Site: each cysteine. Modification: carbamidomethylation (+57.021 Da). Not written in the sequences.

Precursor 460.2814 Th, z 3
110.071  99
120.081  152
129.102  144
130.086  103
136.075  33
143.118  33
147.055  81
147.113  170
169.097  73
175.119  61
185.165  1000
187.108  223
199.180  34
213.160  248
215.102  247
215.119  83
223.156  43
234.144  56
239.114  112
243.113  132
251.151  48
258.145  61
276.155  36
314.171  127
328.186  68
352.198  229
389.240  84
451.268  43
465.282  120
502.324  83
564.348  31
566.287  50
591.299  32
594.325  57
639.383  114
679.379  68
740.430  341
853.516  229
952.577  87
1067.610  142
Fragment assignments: 147.113 -> y1+ | 276.155 -> y2+ | 389.240 -> y3+ | 502.324 -> y4+ | 639.383 -> y5+ | 740.430 -> y6+ | 853.516 -> y7+ | 952.577 -> y8+ | 1067.610 -> y9+ | 213.160 -> b2+ | 129.102 -> y1-H2O+ | 130.086 -> y1-NH3+ | 258.145 -> y2-H2O+ | 185.165 -> a2+ | 187.108 -> internal-VD-CO | 215.102 -> internal-VD | 223.156 -> internal-HI-CO | 239.114 -> internal-TH | 251.151 -> internal-HI | 314.171 -> internal-VDV | 328.186 -> internal-IVD | 352.198 -> internal-ITH | 451.268 -> internal-VITH | 465.282 -> internal-ITHI | 110.071 -> immonium H
Sequence: VIVDVITHILEK, probability 0.99
Modified residues: none | Calculated mass: 1377.8232 Da | Share of listed intensity explained: 81% | Bond coverage: 10 of 11

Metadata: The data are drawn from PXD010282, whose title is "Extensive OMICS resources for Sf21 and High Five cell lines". Organisms in this study: Spodoptera frugiperda and Trichoplusia ni. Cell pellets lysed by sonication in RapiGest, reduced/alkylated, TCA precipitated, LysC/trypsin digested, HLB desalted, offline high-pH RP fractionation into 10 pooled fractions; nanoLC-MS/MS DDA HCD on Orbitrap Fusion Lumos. Digestion: trypsin. Fragment peaks have been charge-reduced to 1+ wherever their charge could be determined.